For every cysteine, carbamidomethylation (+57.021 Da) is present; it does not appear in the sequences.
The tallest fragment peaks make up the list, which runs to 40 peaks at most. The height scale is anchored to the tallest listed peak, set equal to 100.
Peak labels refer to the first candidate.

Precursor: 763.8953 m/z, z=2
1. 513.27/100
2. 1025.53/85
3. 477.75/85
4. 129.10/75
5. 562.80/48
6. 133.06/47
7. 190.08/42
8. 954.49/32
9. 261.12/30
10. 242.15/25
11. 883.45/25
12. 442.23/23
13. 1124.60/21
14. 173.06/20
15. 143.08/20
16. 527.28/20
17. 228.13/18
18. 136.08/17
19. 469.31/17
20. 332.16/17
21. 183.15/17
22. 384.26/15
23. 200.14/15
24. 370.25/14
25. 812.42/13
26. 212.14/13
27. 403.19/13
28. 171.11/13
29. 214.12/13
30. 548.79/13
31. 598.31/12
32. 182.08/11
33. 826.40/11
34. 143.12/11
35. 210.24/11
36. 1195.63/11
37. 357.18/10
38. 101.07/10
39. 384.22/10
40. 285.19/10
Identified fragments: b11 2+ = 513.27 | b11 = 1025.53 | b10 2+ = 477.75 | b12 2+ = 562.80 | y1 = 133.06 | y2 = 190.08 | b10 = 954.49 | y3 = 261.12 | internal AAV = 242.15 | b9 = 883.45 | b9 2+ = 442.23 | b12 = 1124.60 | y2-NH3 = 173.06 | internal AA = 143.08 | y4 = 332.16 | b8 = 812.42 | y5 = 403.19 | internal AV = 171.11 | internal AAA = 214.12 | internal AV-CO = 143.12 | b13 = 1195.63
Best candidate: KPLSDEAAAAAVAAAGN (0.99)
Modified residues: none; Mass error: +1.6 ppm; Matched intensity: 68%; Backbone bonds with an ion: 9 of 16; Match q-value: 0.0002; Observed mass: 1525.776 Da; Order taken from the database: K1-A8

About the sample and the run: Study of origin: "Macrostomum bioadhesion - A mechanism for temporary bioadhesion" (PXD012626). Species: Macrostomum lignano. Protein cleavage by Lys-N. Instrument and fragmentation method: Q Exactive, HCD.